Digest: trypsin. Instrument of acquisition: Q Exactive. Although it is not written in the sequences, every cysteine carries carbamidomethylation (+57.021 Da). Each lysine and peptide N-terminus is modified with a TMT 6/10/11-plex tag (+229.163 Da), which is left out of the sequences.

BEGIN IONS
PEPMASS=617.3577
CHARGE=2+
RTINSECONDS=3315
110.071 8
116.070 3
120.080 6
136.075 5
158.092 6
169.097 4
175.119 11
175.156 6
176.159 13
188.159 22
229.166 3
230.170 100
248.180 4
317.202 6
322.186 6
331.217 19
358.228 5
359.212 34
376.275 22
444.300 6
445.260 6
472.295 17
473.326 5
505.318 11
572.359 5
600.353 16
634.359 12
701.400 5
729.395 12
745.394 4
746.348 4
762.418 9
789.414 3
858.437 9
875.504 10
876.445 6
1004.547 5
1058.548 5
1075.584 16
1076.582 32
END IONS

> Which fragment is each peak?
230.170: cleaved tag
331.217: a1
359.212: b1
376.275: y1
444.300: a2
472.295: b2
505.318: y2
572.359: a4
600.353: b4
634.359: y3
701.400: a5
729.395: b5
745.394: y5-NH3
762.418: y5
858.437: b6
875.504: y6

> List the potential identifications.
EIAGEEK
Confidence: 98%

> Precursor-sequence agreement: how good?
Compared with the calculated m/z (617.3582), the error amounts to -0.8 ppm.

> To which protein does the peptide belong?
Collagen alpha-6(VI) chain (COL6A6, A6NMZ7), residues 582 to 588.

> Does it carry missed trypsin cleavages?
Zero missed sites.